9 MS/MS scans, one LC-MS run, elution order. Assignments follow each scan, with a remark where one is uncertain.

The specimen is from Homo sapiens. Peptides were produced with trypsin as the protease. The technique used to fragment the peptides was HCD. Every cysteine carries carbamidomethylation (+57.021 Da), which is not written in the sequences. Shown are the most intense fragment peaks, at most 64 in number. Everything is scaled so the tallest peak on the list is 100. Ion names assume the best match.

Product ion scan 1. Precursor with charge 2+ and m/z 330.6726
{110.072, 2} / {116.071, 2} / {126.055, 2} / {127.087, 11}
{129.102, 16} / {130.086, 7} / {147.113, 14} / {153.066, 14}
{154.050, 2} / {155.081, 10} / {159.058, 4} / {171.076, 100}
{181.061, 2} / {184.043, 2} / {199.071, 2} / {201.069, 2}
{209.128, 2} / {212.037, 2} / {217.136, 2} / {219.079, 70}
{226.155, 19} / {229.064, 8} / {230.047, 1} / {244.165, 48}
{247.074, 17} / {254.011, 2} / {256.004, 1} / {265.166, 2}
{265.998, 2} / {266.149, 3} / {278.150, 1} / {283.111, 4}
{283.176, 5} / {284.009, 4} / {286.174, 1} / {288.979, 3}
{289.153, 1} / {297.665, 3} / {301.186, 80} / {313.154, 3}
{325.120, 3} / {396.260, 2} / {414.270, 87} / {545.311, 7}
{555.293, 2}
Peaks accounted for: GP-CO internal at 127.09, y1-H2O at 129.10, y1-NH3 at 130.09, y1 at 147.11, GP internal at 155.08, a2 at 219.08, y2-H2O at 226.16, b2-H2O at 229.06, y2 at 244.17, b2 at 247.07, y3-H2O at 283.18, y3 at 301.19, y4-H2O at 396.26, y4 at 414.27, y5 at 545.31
Peptide call: DMLGPK
How sure: secure, 99%
Mass error: -0.9 ppm; Bonds covered: 5 of 5; Source protein: Fumarate hydratase, mitochondrial (FH, P07954)

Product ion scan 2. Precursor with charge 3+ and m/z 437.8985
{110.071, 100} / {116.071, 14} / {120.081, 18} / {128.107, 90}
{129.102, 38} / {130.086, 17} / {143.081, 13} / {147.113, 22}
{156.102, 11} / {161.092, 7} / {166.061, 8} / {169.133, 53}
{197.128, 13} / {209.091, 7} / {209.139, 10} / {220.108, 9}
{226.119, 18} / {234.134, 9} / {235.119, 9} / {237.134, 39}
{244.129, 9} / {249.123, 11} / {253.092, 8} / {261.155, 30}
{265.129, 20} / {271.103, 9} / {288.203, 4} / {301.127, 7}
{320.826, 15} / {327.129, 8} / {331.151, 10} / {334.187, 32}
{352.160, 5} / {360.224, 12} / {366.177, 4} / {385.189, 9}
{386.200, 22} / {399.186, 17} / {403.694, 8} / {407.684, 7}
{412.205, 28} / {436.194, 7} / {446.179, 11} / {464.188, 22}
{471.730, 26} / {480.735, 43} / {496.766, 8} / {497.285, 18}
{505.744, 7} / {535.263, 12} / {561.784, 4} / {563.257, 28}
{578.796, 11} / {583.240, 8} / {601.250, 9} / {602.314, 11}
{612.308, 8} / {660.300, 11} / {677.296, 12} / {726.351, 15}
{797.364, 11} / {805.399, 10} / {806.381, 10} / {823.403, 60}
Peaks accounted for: Imm-H at 110.07, a1 at 128.11, y1-H2O at 129.10, y1-NH3 at 130.09, y1 at 147.11, b1 at 156.10, PV-CO internal at 169.13, PV internal at 197.13, VH-CO internal at 209.14, HP internal at 235.12, VH internal at 237.13, y2-NH3 at 244.13, DH internal at 253.09, y2 at 261.16, y8+++ at 320.83, PND internal at 327.13, PVH internal at 334.19, DHV internal at 352.16, y3 at 360.22, y10+++ at 386.20, y7-NH3++ at 403.69, y7++ at 412.21, HPND internal at 464.19, y8-H2O++ at 471.73, y8++ at 480.74, y4 at 497.29, PNDHV internal at 563.26, y10++ at 578.80, y5 at 612.31, PNDHVN internal at 677.30, y6 at 726.35, y7-H2O at 805.40, y7-NH3 at 806.38, y7 at 823.40
Peptide call: (ac)-IPVHPNDHVNK
How sure: secure, 99%
Mass error: +0.4 ppm; Bonds covered: 9 of 10; Source protein: Fumarate hydratase, mitochondrial (FH, P07954)

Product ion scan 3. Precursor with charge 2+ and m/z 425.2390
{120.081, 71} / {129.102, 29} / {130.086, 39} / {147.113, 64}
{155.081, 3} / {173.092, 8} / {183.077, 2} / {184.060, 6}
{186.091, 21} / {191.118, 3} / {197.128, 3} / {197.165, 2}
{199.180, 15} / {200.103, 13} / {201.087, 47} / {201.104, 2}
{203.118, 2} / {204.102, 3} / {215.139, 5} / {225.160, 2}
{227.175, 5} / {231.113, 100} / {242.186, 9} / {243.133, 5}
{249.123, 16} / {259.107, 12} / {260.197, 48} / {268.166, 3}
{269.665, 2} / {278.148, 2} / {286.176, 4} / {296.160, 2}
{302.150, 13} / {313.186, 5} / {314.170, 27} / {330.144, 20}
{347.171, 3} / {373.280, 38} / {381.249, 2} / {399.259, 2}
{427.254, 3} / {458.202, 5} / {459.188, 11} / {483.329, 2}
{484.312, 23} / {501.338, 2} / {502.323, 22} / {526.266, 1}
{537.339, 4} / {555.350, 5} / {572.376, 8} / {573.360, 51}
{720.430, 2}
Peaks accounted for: Imm-F at 120.08, y1-H2O at 129.10, y1-NH3 at 130.09, y1 at 147.11, AQ(deam)-CO internal at 173.09, II-CO internal at 199.18, AQ(deam) internal at 201.09, Q(deam)I-CO internal at 215.14, II internal at 227.18, y2-H2O at 242.19, Q(deam)I internal at 243.13, a2 at 249.12, b2-H2O at 259.11, y2 at 260.20, AQ(deam)I internal at 314.17, b3-H2O at 330.14, y3 at 373.28, AQ(deam)II internal at 427.25, b4-H2O at 459.19, y4-H2O at 484.31, y4 at 502.32, y5 at 573.36, y6 at 720.43
Peptide call: EFAQ(deam)IIK
How sure: uncertain, 60%
Other candidates: EFAQ(deam)LIK - outside chance, 20%; EFAELIK - outside chance, 15%

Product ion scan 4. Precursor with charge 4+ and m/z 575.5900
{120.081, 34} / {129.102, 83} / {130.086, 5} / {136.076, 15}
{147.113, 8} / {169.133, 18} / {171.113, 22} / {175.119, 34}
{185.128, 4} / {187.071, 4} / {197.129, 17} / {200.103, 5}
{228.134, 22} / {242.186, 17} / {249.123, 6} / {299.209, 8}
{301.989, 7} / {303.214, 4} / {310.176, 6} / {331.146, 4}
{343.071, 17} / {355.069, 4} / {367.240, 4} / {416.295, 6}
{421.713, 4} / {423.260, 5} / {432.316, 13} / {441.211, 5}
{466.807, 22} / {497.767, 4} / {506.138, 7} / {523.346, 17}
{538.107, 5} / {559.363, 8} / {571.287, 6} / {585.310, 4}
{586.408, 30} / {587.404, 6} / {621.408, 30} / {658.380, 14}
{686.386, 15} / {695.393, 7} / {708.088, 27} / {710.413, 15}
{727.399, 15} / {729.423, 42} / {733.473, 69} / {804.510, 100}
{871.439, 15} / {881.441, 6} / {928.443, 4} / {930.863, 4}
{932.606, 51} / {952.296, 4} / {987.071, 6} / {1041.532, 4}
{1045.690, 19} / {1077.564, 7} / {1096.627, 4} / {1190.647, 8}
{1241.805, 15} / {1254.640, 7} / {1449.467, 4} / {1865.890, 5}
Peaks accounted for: Imm-F at 120.08, PV-CO internal at 169.13, b2 at 171.11, y1 at 175.12, PV internal at 197.13, b3 at 228.13, IK internal at 242.19, y2 at 303.21, y6++ at 367.24, y3 at 416.30, b8-H2O++ at 421.71, y8++ at 466.81, y9++ at 523.35, y5 at 586.41, y11++ at 621.41, y17+++ at 658.38, b7-H2O at 695.39, y19+++ at 710.41, y20+++ at 729.42, y6 at 733.47, y7 at 804.51, y8 at 932.61, y17++ at 987.07, y9 at 1045.69, b12-CH4SO at 1190.65, y11 at 1241.81, b12 at 1254.64
Peptide call: IGGVTERM(ox)PTPVIKAFGILKR
How sure: secure, 99%
Mass error: +2.7 ppm; Bonds covered: 13 of 20; Source protein: Fumarate hydratase, mitochondrial (FH, P07954)

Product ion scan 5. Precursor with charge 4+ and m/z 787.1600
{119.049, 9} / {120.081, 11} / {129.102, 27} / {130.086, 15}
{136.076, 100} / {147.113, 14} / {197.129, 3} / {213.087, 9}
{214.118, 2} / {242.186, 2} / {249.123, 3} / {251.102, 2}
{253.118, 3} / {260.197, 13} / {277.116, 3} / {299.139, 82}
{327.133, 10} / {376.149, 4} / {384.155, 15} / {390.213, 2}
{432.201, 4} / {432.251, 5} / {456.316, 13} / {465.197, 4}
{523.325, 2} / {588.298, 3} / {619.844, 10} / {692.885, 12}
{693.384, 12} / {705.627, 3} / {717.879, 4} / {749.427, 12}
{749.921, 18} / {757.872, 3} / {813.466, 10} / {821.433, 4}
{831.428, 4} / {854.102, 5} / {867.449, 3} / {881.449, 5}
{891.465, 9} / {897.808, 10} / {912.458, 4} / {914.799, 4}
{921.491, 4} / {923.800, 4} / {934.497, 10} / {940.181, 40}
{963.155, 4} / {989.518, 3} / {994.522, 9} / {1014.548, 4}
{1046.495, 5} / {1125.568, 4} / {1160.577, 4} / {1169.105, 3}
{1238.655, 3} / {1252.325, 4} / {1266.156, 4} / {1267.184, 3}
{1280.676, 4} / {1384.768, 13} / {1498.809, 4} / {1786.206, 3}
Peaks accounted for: Imm-F at 120.08, y1-H2O at 129.10, y1-NH3 at 130.09, Imm-Y at 136.08, y1 at 147.11, PV internal at 197.13, GGV internal at 214.12, y2-H2O at 242.19, y2 at 260.20, a2 at 299.14, b2 at 327.13, b3 at 384.16, y4 at 456.32, y13++ at 692.89, y13++ isotope at 693.38, y26++++ at 705.63, y14++ at 749.43, y15++ at 813.47, y22+++ at 821.43, y24+++ at 897.81, y25+++ at 921.49, y13 at 1384.77
Peptide call: YYGAQTVRSTMN(deam)FKIGGVTERMPTPVIK
How sure: uncertain, 45%
Other candidates: YYGAQ(deam)TVRSTMNFKIGGVTERMPTPVIK - uncertain, 40%
Source protein: Fumarate hydratase, mitochondrial (FH, P07954)

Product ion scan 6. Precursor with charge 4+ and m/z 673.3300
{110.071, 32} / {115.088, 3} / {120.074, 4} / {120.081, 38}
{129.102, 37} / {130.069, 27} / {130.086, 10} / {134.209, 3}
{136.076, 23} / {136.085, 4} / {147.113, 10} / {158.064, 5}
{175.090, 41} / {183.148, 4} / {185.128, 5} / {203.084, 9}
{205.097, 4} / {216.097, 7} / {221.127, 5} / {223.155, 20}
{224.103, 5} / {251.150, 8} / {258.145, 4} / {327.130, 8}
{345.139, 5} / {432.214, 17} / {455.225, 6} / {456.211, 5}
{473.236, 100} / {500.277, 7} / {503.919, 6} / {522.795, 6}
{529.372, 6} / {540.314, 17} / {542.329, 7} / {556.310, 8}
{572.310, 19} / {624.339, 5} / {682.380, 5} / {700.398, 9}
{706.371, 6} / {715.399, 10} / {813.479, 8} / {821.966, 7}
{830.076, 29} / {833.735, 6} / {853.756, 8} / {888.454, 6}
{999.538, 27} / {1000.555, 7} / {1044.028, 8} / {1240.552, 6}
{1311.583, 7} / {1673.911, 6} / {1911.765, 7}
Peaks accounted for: Imm-F at 120.08, y1-H2O at 129.10, y1-NH3 at 130.09, Imm-Y at 136.08, y1 at 147.11, a2 at 175.09, b2 at 203.08, FG internal at 205.10, SQ internal at 216.10, PND internal at 327.13, y4-H2O at 455.23, y4-NH3 at 456.21, y4 at 473.24, y9++ at 500.28, y5 at 572.31, y11++ at 624.34, y6 at 700.40, y7 at 813.48, y9 at 999.54
Peptide call: MASQNSFRIEYDTFGELKVPNDK with an M+1 precursor
How sure: probable, 90%
Bonds covered: 8 of 22; Source protein: Fumarate hydratase, mitochondrial (FH, P07954)

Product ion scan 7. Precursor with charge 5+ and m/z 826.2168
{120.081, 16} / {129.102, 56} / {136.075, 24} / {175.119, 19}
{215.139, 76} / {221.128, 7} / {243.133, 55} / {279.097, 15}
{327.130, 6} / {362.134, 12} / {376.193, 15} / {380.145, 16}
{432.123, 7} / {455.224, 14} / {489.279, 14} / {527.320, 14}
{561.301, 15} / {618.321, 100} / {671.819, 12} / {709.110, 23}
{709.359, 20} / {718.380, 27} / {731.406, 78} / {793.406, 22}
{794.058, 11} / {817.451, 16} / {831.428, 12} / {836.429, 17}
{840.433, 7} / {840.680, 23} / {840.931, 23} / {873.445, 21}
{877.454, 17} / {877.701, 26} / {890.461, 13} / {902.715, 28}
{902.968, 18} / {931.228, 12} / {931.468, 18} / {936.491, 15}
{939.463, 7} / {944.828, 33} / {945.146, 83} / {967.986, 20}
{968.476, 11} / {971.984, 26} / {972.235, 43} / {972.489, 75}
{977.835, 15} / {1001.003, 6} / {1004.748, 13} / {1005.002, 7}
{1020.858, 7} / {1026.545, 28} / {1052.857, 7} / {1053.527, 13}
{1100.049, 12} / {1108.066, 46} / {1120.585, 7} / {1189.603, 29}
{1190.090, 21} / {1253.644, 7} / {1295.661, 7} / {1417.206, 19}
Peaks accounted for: Imm-F at 120.08, Imm-Y at 136.08, y1 at 175.12, a2 at 215.14, b2 at 243.13, PND internal at 327.13, YDT-H2O internal at 362.13, YDT internal at 380.15, PNDK internal at 455.22, y5 at 561.30, y6 at 618.32, y7 at 731.41, y21+++ at 793.41, y26+++ at 977.84, y19++ at 1026.55, y20++ at 1108.07, y21++ at 1189.60, y22++ at 1253.64, b11 at 1295.66
Peptide call: IEYDTFGELKVPNDKYYGAQTVRSTMNFKIGGVTER
How sure: probable, 90%
Mass error: +0.2 ppm; Bonds covered: 11 of 35; Source protein: Fumarate hydratase, mitochondrial (FH, P07954)

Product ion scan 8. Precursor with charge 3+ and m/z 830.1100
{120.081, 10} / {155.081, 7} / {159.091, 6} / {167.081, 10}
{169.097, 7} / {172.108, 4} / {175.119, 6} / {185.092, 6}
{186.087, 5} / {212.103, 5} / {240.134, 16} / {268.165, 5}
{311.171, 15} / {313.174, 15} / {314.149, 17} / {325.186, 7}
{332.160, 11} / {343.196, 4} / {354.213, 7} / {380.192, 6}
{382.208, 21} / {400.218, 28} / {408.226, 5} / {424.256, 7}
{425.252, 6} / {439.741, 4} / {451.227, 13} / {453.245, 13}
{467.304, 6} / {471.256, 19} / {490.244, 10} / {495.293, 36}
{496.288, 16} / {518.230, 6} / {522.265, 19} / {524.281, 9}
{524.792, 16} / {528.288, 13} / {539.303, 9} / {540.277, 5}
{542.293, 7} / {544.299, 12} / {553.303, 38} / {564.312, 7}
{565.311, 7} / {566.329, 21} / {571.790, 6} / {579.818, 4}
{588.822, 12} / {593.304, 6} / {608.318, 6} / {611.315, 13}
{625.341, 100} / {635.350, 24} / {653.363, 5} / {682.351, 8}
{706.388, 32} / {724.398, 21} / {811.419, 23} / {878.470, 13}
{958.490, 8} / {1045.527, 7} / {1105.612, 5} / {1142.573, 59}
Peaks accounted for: Imm-F at 120.08, PG internal at 155.08, Imm-W at 159.09, PS-H2O internal at 167.08, b2 at 169.10, y1 at 175.12, PS internal at 185.09, NA internal at 186.09, PN internal at 212.10, b3 at 240.13, PGL internal at 268.17, b4 at 311.17, y6++ at 313.17, PSF-H2O internal at 314.15, PGLG internal at 325.19, PSF internal at 332.16, ALAS internal at 343.20, a5 at 354.21, PPNA internal at 380.19, b5 at 382.21, PAAAL internal at 424.26, PPNAA internal at 451.23, PGLGGA internal at 453.25, b6 at 495.29, y5 at 528.29, b7 at 566.33, y10++ at 571.79, y6-NH3 at 608.32, y6 at 625.34, b8-H2O at 635.35, b8 at 653.36, b9-H2O at 706.39, b9 at 724.40, y7 at 811.42, b11 at 878.47, y8 at 958.49, y9 at 1045.53, y10 at 1142.57
Peptide call: APAAALASAPGLGGAAVPSFWPPNAAR
How sure: secure, 98%
Mass error: +2.4 ppm; Bonds covered: 16 of 26; Source protein: Fumarate hydratase, mitochondrial (FH, P07954)

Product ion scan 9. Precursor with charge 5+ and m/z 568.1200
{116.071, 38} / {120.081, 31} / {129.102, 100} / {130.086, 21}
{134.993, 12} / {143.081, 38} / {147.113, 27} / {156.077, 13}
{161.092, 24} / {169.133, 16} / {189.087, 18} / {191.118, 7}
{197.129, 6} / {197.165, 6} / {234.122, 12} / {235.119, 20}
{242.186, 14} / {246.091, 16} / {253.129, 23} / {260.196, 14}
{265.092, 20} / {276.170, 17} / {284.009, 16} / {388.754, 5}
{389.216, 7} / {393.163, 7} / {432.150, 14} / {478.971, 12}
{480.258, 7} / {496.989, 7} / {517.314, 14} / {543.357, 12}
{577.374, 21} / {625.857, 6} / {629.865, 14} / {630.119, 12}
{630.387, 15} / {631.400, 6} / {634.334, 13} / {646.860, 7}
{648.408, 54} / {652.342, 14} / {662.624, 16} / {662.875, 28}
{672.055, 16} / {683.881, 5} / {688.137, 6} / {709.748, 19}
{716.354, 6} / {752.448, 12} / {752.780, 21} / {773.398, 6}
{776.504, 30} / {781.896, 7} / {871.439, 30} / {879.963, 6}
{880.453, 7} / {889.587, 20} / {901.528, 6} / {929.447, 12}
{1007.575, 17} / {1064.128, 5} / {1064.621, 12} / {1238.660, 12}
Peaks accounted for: Imm-F at 120.08, y1-H2O at 129.10, y1-NH3 at 130.09, y1 at 147.11, a2 at 161.09, b2 at 189.09, y2-H2O at 242.19, y2 at 260.20, y7++ at 388.75, AFGI internal at 389.22, y10++ at 543.36, y5 at 577.37, y6 at 648.41, y19+++ at 672.06, y20+++ at 709.75, y21+++ at 752.45, y21+++ isotope at 752.78, y7 at 776.50, y8 at 889.59, y19++ at 1007.58, y20++ at 1064.13, y20++ isotope at 1064.62
Peptide call: STMNFKIGGVTERMPTPVIKAFGILK with an M+1 precursor
How sure: probable, 90%
Bonds covered: 11 of 25; Source protein: Fumarate hydratase, mitochondrial (FH, P07954)